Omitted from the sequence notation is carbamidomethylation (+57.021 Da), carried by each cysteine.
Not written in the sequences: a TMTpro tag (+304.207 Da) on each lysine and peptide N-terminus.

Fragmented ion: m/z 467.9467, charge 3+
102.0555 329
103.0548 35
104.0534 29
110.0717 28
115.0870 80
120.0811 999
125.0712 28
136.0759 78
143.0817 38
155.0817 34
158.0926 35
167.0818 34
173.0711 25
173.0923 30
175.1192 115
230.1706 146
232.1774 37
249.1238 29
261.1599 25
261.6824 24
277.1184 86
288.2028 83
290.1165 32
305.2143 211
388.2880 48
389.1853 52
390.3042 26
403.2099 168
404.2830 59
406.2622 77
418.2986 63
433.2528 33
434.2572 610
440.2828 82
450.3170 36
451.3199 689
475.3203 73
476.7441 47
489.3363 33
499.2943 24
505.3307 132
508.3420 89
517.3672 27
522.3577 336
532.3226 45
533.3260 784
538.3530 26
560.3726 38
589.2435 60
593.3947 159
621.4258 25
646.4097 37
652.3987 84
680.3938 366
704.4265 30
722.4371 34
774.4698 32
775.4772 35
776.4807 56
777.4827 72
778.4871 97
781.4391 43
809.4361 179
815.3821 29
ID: EVFEAAK
Estimated probability: 0.99
Alternative assignments: none found
Formula: C52[13C]14H106N10[15N]4O18; Calculated mass: 1400.8161 Da; Share of listed intensity explained: 71%; Source protein: D-3-phosphoglycerate dehydrogenase 2, chloroplastic (PGDH2, O04130); Location: 137-143; Neutral mass: 1400.818 Da
Ions assigned: 102.0555 is Imm-E; 115.0870 is internal AA-28; 120.0811 is Imm-F; 143.0817 is internal AA; 249.1238 is internal FE-28; 261.6824 is y2^2+; 277.1184 is internal FE; 305.2143 is tag ion; 406.2622 is a1; 434.2572 is b1; 451.3199 is y1; 505.3307 is a2; 522.3577 is y2; 533.3260 is b2; 593.3947 is y3; 652.3987 is a3; 680.3938 is b3; 704.4265 is y4-18; 722.4371 is y4; 781.4391 is a4; 809.4361 is b4

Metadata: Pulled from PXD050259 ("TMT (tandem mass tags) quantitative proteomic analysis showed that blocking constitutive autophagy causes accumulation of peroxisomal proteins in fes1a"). Sample organism: Arabidopsis thaliana. Experimental condition: material: seedlings; medium: MS solid medium. The peptides come from proteins digested with trypsin. Acquisition: HCD on Q Exactive HF.